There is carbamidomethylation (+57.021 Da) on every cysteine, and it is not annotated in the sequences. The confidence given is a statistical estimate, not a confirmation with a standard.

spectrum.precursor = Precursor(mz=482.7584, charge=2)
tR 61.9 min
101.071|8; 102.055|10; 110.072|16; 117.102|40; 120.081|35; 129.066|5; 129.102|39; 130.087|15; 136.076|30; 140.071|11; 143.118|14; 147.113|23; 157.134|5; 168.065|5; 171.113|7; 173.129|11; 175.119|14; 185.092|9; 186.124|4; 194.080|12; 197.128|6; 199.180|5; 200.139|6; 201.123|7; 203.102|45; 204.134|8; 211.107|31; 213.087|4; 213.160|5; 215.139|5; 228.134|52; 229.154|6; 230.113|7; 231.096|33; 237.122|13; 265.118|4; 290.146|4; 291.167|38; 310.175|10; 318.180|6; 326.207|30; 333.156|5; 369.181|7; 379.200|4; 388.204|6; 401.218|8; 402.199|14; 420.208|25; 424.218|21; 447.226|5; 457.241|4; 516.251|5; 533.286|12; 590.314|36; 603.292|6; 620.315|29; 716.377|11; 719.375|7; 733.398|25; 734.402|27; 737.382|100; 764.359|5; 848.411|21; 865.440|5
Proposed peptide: VQFGIESGK
Confidence: 99%
Mods: none
Theoretical neutral mass: 963.5025 Da
Mass error: -0.3 ppm
Intensity explained: 52%
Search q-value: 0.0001
Residues the ladder does not order: G4-I5
Fragment annotation:
101.071|8 (Imm-Q); 102.055|10 (Imm-E); 110.072|16 (unknown); 117.102|40 (unknown); 120.081|35 (Imm-F); 129.066|5 (unknown); 129.102|39 (y1-H2O); 130.087|15 (y1-NH3); 136.076|30 (unknown); 140.071|11 (unknown); 143.118|14 (int GI-CO); 147.113|23 (y1); 157.134|5 (unknown); 168.065|5 (unknown); 171.113|7 (int GI); 173.129|11 (unknown); 175.119|14 (unknown); 185.092|9 (unknown); 186.124|4 (y2-H2O); 194.080|12 (unknown); 197.128|6 (unknown); 199.180|5 (unknown); 200.139|6 (a2); 201.123|7 (unknown); 203.102|45 (unknown); 204.134|8 (y2); 211.107|31 (b2-NH3); 213.087|4 (unknown); 213.160|5 (unknown); 215.139|5 (unknown); 228.134|52 (b2); 229.154|6 (unknown); 230.113|7 (unknown); 231.096|33 (unknown); 237.122|13 (unknown); 265.118|4 (unknown); 290.146|4 (unknown); 291.167|38 (y3); 310.175|10 (unknown); 318.180|6 (int FGI); 326.207|30 (unknown); 333.156|5 (int QFG); 369.181|7 (unknown); 379.200|4 (unknown); 388.204|6 (unknown); 401.218|8 (unknown); 402.199|14 (y4-H2O); 420.208|25 (y4); 424.218|21 (y8-H2O^2); 447.226|5 (int FGIE); 457.241|4 (unknown); 516.251|5 (unknown); 533.286|12 (unknown); 590.314|36 (y6); 603.292|6 (unknown); 620.315|29 (unknown); 716.377|11 (unknown); 719.375|7 (y7-H2O); 733.398|25 (unknown); 734.402|27 (unknown); 737.382|100 (y7); 764.359|5 (unknown); 848.411|21 (y8-NH3); 865.440|5 (y8)

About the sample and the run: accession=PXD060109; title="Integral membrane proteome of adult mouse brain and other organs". The analysed material came from Mus musculus. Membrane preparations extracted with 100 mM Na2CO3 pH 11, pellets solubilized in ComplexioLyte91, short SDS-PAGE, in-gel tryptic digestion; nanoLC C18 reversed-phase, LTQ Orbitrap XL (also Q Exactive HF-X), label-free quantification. The proteins were cleaved with trypsin.